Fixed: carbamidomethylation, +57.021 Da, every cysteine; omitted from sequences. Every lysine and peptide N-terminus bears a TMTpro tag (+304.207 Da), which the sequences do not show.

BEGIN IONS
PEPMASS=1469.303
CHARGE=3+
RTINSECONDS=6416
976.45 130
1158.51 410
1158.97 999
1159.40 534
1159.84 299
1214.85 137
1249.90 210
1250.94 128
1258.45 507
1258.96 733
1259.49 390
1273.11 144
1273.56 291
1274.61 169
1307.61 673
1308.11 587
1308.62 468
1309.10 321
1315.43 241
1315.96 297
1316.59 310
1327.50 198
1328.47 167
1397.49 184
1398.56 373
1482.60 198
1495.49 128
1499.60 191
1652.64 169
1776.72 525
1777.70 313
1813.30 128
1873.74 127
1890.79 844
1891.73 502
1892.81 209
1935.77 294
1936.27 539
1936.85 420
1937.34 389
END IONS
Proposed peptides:
  WESNYNTQATNYNPGDQSTDYGIFQINSHYWCNN, 0.60
Matched peaks:
mz,ion
1482.60,y11
1652.64,y13
1258.96,y21^2+
1315.96,y22^2+
1327.50,b8
1398.56,b9
1499.60,b10
1776.72,b12
1890.79,b13
1495.49,y25-H2O^2+
1873.74,b13-NH3
1328.47,b8 iso1
1777.70,b12 iso1
1891.73,b13 iso1

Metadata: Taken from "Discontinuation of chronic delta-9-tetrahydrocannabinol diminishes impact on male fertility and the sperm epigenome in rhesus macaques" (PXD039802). Species of origin: Macaca mulatta. Sample details: run type: fraction series; material: seminal fluid; mixed conditions: pre-THC, moderate THC, heavy THC and post-discontinuation samples plus pooled reference. Protease for the digest: trypsin. Instrument for these spectra: Orbitrap Fusion. MS2 resolution: low (0.5 m/z tolerance).